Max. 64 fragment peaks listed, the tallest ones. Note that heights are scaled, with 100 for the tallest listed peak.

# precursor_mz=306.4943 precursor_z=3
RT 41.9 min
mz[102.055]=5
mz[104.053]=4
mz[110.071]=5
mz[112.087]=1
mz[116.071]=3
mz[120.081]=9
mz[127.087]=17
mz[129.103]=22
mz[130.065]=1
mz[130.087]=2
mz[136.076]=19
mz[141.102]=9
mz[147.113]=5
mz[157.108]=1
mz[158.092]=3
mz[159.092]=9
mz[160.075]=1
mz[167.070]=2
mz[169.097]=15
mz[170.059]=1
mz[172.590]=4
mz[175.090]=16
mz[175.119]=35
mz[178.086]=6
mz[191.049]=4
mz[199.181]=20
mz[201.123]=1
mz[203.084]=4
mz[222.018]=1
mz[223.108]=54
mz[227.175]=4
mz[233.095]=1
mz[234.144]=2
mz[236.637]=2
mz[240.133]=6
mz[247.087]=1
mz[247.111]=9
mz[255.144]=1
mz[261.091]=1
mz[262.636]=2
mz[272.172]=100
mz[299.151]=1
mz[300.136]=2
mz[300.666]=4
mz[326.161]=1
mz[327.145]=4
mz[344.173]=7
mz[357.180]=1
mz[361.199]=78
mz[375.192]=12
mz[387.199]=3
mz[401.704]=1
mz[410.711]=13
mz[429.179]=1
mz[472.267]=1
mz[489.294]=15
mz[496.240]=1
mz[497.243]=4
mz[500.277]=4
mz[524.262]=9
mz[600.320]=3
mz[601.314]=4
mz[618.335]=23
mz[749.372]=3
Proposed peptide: PAMEKWR
Confidence: 99%
Alternatives: none in contention
Elemental formula: C41H64N12O10S
Calculated monoisotopic mass: 916.4589 Da
Matched intensity: 46%
Measured neutral mass: 916.461 Da
Order not fixed by the main ion series: none
Peak identities:
mz[102.055]=5 "imm. E"
mz[104.053]=4 "imm. M"
mz[110.071]=5 "none"
mz[112.087]=1 "imm. R-NH3"
mz[116.071]=3 "none"
mz[120.081]=9 "none"
mz[127.087]=17 "none"
mz[129.103]=22 "none"
mz[130.065]=1 "none"
mz[130.087]=2 "none"
mz[136.076]=19 "none"
mz[141.102]=9 "a2"
mz[147.113]=5 "none"
mz[157.108]=1 "y1-H2O"
mz[158.092]=3 "y1-NH3"
mz[159.092]=9 "imm. W"
mz[160.075]=1 "none"
mz[167.070]=2 "none"
mz[169.097]=15 "b2"
mz[170.059]=1 "none"
mz[172.590]=4 "y2-NH3^2+"
mz[175.090]=16 "AM-CO internal"
mz[175.119]=35 "y1"
mz[178.086]=6 "none"
mz[191.049]=4 "none"
mz[199.181]=20 "none"
mz[201.123]=1 "none"
mz[203.084]=4 "AM internal"
mz[222.018]=1 "none"
mz[223.108]=54 "none"
mz[227.175]=4 "none"
mz[233.095]=1 "ME-CO internal"
mz[234.144]=2 "none"
mz[236.637]=2 "y3-NH3^2+"
mz[240.133]=6 "none"
mz[247.087]=1 "none"
mz[247.111]=9 "none"
mz[255.144]=1 "none"
mz[261.091]=1 "ME internal"
mz[262.636]=2 "none"
mz[272.172]=100 "none"
mz[299.151]=1 "none"
mz[300.136]=2 "b3"
mz[300.666]=4 "y4-H2O^2+"
mz[326.161]=1 "none"
mz[327.145]=4 "none"
mz[344.173]=7 "y2-NH3"
mz[357.180]=1 "none"
mz[361.199]=78 "y2"
mz[375.192]=12 "y5^2+"
mz[387.199]=3 "none"
mz[401.704]=1 "y6-H2O^2+"
mz[410.711]=13 "y6^2+"
mz[429.179]=1 "b4"
mz[472.267]=1 "y3-NH3"
mz[489.294]=15 "y3"
mz[496.240]=1 "none"
mz[497.243]=4 "none"
mz[500.277]=4 "none"
mz[524.262]=9 "none"
mz[600.320]=3 "y4-H2O"
mz[601.314]=4 "y4-NH3"
mz[618.335]=23 "y4"
mz[749.372]=3 "y5"

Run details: The sample derives from Homo sapiens. The sample: material: colorectal tissue, microdissected cells (FFPE); clinical group: normal mucosa. The protease here was trypsin. The experiment used HCD for fragmentation.